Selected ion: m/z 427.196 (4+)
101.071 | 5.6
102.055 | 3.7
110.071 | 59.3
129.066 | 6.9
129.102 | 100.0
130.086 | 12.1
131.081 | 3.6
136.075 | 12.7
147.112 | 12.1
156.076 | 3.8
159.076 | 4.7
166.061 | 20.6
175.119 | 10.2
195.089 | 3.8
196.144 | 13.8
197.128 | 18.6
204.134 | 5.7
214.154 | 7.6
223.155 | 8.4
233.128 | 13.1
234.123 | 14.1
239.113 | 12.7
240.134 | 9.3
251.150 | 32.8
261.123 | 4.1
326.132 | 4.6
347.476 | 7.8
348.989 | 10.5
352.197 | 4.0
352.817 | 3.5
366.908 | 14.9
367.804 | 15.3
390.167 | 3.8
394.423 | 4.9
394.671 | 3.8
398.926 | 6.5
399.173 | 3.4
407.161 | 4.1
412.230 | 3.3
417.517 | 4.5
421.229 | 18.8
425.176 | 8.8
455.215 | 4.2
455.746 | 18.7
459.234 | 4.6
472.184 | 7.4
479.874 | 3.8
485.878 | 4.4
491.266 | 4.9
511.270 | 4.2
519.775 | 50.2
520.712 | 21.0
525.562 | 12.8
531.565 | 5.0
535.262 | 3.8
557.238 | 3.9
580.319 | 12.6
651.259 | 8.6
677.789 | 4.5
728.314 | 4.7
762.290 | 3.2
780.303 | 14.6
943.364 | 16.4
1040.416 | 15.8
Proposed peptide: IHTGEKPYGC(cam)AQC(cam)GK (confidence 0.80)
Explained peaks:
  147.112 y1
  204.134 y2
  780.303 y7
  943.364 y8
  472.184 y8^2
  1040.416 y9
  520.712 y9^2
  677.789 y12^2
  728.314 y13^2
  485.878 y13^3
  531.565 y14^3
  398.926 y14^4
  251.150 b2
  352.197 b3
  129.102 y1-H2O
  130.086 y1-NH3
  455.215 b8-NH3^2
  223.155 a2
  425.176 internal HTGE
  101.071 immonium Q
  102.055 immonium E
  110.071 immonium H
  136.075 immonium Y

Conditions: organism=Homo sapiens. Androgen-sensitive VCaP prostate cancer cells were stimulated with the synthetic androgen R1881 and treated with the AR antagonist darolutamide, and profiled by label-free proteomics at two time points. The study compares protein responses with transcript responses to androgen stimulation and AR inhibition. VCaP cells lysed in 5% SDS, trypsin digestion (S-trap), high-pH reverse phase fractionation into 6 fractions, 2 h nanoLC-MS/MS on Q Exactive Plus, label-free quantification with MaxQuant. The sample: strain: VCaP; material: prostate cancer cell line. The proteins underwent trypsin digestion. The instrument was Q Exactive Plus, and the fragmentation method was HCD.